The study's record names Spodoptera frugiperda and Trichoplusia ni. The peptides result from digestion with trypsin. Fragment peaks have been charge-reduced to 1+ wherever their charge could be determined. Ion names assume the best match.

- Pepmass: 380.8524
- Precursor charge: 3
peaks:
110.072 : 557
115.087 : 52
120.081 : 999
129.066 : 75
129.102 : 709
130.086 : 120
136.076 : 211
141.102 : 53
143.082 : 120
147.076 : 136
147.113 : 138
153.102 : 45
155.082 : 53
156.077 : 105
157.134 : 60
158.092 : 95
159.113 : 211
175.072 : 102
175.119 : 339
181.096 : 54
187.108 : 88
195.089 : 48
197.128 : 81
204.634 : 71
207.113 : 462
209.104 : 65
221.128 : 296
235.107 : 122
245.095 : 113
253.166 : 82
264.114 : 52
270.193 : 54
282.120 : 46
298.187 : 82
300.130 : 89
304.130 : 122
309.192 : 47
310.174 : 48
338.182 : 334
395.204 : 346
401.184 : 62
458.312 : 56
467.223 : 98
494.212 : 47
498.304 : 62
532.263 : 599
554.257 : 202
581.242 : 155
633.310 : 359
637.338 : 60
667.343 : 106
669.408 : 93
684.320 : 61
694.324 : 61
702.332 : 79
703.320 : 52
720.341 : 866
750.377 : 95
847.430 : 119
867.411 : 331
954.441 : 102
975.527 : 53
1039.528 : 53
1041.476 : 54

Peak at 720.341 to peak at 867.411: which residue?
The gap equals 147.070 and corresponds to phenylalanine (F), which has a residue mass of 147.068.

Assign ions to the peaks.
110.072 imm H; 120.081 imm F; 136.076 imm Y; 147.076 internal SS-CO; 158.092 y(1)-NH3; 159.113 a(2); 175.072 internal SS; 175.119 y(1); 187.108 b(2); 195.089 internal HG; 207.113 internal SF-CO; 235.107 internal SF; 338.182 y(2); 395.204 y(3); 532.263 y(4); 633.310 y(5); 702.332 y(6)-H2O; 703.320 y(6)-NH3; 720.341 y(6); 867.411 y(7); 954.441 y(8); 1041.476 y(9)

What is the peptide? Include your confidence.
VSSFSTHGYR (prob. 0.99)

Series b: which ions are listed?
b2.

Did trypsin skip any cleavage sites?
No, none.

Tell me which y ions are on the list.
y1, y2, y3, y4, y5, y6, y7, y8 and y9.